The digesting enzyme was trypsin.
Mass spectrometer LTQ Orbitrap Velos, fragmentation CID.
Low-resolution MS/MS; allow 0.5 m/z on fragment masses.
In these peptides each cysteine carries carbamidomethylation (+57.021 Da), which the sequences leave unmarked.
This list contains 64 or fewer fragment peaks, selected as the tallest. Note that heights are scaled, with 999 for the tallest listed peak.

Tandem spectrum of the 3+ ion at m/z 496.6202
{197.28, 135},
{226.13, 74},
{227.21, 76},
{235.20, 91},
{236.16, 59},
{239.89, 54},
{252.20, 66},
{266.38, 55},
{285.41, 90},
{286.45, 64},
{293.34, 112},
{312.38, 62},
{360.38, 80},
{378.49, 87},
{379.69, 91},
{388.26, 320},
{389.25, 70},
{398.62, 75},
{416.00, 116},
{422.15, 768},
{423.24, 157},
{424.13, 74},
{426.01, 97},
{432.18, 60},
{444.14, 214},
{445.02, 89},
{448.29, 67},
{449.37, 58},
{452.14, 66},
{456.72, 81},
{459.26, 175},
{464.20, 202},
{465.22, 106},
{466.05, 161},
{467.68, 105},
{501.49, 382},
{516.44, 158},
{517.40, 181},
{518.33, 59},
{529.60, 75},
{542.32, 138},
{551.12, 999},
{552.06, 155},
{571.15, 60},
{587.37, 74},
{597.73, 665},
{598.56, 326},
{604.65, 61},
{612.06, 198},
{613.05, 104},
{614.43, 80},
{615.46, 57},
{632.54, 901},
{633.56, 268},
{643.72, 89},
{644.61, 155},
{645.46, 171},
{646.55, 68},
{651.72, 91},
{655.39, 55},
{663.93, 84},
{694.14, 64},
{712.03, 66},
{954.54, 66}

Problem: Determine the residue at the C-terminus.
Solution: That is lysine (K).

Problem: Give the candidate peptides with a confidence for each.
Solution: [-17.0265]-QIYVDKLQELKK - secure, 99%

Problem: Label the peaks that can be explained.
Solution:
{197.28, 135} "a2",
{226.13, 74} "?",
{227.21, 76} "?",
{235.20, 91} "?",
{236.16, 59} "?",
{239.89, 54} "?",
{252.20, 66} "?",
{266.38, 55} "?",
{285.41, 90} "?",
{286.45, 64} "?",
{293.34, 112} "?",
{312.38, 62} "?",
{360.38, 80} "a3",
{378.49, 87} "?",
{379.69, 91} "y6(2+)",
{388.26, 320} "y3 or b3",
{389.25, 70} "?",
{398.62, 75} "?",
{416.00, 116} "?",
{422.15, 768} "b7(2+) or y10(3+)",
{423.24, 157} "?",
{424.13, 74} "?",
{426.01, 97} "?",
{432.18, 60} "?",
{444.14, 214} "y7(2+)",
{445.02, 89} "?",
{448.29, 67} "?",
{449.37, 58} "?",
{452.14, 66} "?",
{456.72, 81} "?",
{459.26, 175} "a4",
{464.20, 202} "?",
{465.22, 106} "?",
{466.05, 161} "?",
{467.68, 105} "?",
{501.49, 382} "y8(2+)",
{516.44, 158} "?",
{517.40, 181} "y4",
{518.33, 59} "y4 iso1",
{529.60, 75} "?",
{542.32, 138} "?",
{551.12, 999} "y9(2+) or b9(2+)",
{552.06, 155} "?",
{571.15, 60} "?",
{587.37, 74} "?",
{597.73, 665} "?",
{598.56, 326} "?",
{604.65, 61} "?",
{612.06, 198} "?",
{613.05, 104} "?",
{614.43, 80} "?",
{615.46, 57} "?",
{632.54, 901} "y10(2+)",
{633.56, 268} "?",
{643.72, 89} "?",
{644.61, 155} "?",
{645.46, 171} "y5",
{646.55, 68} "y5 iso1",
{651.72, 91} "?",
{655.39, 55} "?",
{663.93, 84} "?",
{694.14, 64} "?",
{712.03, 66} "?",
{954.54, 66} "b8-NH3"

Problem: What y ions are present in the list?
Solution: y4, y5, y6, y7, y8 and y10.

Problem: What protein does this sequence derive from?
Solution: Heat shock 70 kDa protein 4L (HSPA4L, A0A8D1M2E8), residues 841 to 852 (other genes whose proteins hold it: 5).

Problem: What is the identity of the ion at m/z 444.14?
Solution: Assignment for m/z 444.14: y7(2+), i.e. the last 7 residues (KLQELKK), charge 2+.

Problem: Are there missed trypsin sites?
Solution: Yes, 2: after K6 and K11.